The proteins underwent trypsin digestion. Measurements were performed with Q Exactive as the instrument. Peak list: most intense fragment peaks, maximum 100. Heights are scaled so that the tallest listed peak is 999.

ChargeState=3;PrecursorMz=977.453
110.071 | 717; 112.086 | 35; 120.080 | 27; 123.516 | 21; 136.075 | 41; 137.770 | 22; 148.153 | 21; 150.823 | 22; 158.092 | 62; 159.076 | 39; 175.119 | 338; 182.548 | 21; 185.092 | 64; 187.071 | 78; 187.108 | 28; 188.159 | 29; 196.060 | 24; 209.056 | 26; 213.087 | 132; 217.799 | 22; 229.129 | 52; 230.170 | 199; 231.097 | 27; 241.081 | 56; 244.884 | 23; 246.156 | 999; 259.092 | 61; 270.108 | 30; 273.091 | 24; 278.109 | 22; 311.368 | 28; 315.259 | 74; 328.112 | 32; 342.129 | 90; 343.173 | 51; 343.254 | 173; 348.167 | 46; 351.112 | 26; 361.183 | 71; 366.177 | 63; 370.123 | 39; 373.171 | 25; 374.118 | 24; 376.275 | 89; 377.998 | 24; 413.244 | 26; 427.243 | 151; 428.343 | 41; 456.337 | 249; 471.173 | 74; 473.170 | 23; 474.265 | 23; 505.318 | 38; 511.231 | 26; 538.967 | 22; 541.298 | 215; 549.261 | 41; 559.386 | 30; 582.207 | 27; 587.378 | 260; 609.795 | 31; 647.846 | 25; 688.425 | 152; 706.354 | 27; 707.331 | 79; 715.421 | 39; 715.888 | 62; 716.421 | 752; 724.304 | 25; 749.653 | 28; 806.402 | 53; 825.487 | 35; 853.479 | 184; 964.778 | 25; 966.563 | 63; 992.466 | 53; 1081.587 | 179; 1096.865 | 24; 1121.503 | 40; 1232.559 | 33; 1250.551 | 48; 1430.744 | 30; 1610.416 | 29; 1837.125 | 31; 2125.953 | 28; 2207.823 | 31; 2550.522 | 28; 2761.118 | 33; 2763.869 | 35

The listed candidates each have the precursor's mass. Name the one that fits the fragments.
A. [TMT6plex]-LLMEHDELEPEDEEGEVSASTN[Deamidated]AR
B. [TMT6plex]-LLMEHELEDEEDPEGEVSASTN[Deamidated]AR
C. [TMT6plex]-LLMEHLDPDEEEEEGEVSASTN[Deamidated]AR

Final answer: C, [TMT6plex]-LLMEHLDPDEEEEEGEVSASTN[Deamidated]AR. Compare the matched b and y ions: 15 for A, 15 for B and 18 for C.

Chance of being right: 0.99
Fragment matches: 110.071 is immonium H, 112.086 is immonium R-NH3, 158.092 is y1-NH3, 159.076 is internal-SA, 175.119 is y1, 185.092 is internal-DP-CO, 187.071 is internal-EG, 187.108 is internal-VS, 213.087 is internal-DP, 229.129 is y2-NH3, 230.170 is whole tag, 231.097 is internal-EE-CO, 241.081 is internal-EE-H2O, 246.156 is y2, 259.092 is internal-EE, 315.259 is a1, 328.112 is internal-DPD, 342.129 is internal-PDE, 343.173 is y3-H2O, 343.254 is b1, 361.183 is y3, 366.177 is internal-HLD, 373.171 is internal-GEVS, 374.118 is internal-DEE, 427.243 is b5++, 428.343 is a2, 456.337 is b2, 471.173 is internal-PDEE, 511.231 is internal-LMEH, 541.298 is b7++, 549.261 is y5, 559.386 is a3, 587.378 is b3, 688.425 is a4, 707.331 is y7, 716.421 is b4, 806.402 is y8, 825.487 is a5, 853.479 is b5, 966.563 is b6, 992.466 is y10, 1081.587 is b7, 1121.503 is y11, 1250.551 is y12